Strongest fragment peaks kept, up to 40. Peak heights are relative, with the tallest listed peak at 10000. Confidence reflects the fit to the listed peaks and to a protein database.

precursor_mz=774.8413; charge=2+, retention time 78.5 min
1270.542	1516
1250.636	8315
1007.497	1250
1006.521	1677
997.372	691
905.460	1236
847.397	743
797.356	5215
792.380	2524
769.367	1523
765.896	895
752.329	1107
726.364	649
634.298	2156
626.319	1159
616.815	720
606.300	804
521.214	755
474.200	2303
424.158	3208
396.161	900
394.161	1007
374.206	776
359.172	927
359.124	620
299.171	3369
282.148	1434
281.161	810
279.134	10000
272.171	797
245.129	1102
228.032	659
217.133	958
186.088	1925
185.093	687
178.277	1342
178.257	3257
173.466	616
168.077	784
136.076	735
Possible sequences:
* (carb)-DAGHPLYPFNDPY 80%
* none of these 20%
Neutral mass: 1547.668 Da
What each peak is: {"279.134": "y2+", "797.356": "b7+", "424.158": "b4+", "474.200": "int(PFND)", "634.298": "b6+", "769.367": "a7+", "1270.542": "b11+", "752.329": "y6+", "394.161": "y3+", "359.172": "int(PFN)", "396.161": "a4+", "606.300": "a6+", "374.206": "int(PLY)", "521.214": "b5+", "136.076": "imm(Y)"}

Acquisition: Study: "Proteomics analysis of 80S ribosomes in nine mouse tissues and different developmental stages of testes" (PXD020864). Sample from Mus musculus. The study profiles the protein composition of 80S monosomes purified from nine adult mouse tissues to look for tissue-specific ribosome heterogeneity. It also profiles testes at 1, 2, 3 and 4 weeks after birth to follow ribosome composition during testis development. Recorded for this sample: material: kidney; time: adult; extract: 80S ribosome (monosome) proteins. Digested with trypsin. For these measurements the instrument was Orbitrap Fusion Lumos and fragmentation was done by HCD.